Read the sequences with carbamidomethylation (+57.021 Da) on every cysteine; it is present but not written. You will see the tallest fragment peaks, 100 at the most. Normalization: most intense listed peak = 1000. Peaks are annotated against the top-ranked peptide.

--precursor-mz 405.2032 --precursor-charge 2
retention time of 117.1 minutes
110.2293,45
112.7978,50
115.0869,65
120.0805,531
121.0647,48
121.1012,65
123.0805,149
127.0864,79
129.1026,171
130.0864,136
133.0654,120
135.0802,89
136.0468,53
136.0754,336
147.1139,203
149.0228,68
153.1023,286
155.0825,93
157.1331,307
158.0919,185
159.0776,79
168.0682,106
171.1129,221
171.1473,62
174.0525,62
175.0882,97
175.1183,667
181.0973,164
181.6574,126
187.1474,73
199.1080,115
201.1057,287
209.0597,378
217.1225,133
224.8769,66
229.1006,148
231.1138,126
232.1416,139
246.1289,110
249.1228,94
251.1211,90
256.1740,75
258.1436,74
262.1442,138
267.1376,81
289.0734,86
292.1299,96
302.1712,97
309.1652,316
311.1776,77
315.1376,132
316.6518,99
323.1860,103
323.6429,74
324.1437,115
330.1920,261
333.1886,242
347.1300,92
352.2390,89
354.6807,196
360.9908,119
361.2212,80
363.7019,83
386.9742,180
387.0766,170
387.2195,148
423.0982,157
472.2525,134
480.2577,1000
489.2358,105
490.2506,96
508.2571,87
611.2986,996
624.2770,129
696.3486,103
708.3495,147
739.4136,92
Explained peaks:
- 175.1183: y1
- 232.1416: y2
- 333.1886: y3
- 480.2577: y4
- 611.2986: y5
- 708.3495: y6
- 354.6807: y6++
- 199.1080: b2
- 158.0919: y1-NH3
- 181.0973: b2-H2O
- 171.1129: a2
- 120.0805: F immonium
Proposed peptide: TPMFTGR (confidence 0.99)
Modifications: none; Chemical formula: C35H56N10O10S; Calculated mass: 808.3902 Da; Intensity explained: 36%; Bond coverage: 6 of 6; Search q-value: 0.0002; Protein's organism: Mycobacterium tuberculosis; Neutral mass: 808.392 Da; Order not fixed by the main ion series: none

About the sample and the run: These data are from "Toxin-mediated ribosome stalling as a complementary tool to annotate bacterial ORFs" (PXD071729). Sample: Mycobacterium tuberculosis H37Rv. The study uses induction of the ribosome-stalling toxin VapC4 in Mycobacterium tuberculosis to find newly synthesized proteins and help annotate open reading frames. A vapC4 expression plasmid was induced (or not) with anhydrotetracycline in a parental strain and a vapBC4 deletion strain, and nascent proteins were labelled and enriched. enzyme=trypsin. Instrument = Orbitrap Eclipse.